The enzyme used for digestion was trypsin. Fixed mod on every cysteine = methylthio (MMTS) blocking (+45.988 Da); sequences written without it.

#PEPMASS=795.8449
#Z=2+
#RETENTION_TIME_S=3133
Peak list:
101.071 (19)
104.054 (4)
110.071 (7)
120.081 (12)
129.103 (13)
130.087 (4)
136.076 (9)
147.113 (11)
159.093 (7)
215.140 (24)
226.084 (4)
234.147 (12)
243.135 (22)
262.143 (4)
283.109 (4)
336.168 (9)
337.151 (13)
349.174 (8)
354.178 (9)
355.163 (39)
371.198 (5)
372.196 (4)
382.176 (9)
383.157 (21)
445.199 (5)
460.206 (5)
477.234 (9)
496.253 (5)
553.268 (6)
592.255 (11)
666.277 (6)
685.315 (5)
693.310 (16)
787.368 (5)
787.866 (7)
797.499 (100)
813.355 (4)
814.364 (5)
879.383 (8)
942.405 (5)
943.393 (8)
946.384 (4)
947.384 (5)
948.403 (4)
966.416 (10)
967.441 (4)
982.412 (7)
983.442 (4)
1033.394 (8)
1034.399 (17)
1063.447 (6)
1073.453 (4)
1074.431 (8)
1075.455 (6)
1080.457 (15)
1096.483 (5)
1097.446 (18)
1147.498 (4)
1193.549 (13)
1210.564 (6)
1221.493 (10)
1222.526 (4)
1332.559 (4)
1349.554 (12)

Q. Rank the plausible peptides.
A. IEQFMEEMYQDK, 99%

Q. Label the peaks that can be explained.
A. {"215.140": "a2", "243.135": "b2", "101.071": "imm(Q)", "129.103": "y1-H2O", "120.081": "imm(F)", "147.113": "y1", "136.076": "imm(Y)", "666.277": "y10-NH3²⁺", "553.268": "y4", "942.405": "y7", "371.198": "b3", "813.355": "y6", "104.054": "imm(M)", "1073.453": "y8", "130.087": "y1-NH3", "372.196": "y3-H2O", "262.143": "y2"}

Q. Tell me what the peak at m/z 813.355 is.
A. It is y6 at m/z 813.355: the last 6 residues (EMYQDK), charge 1+.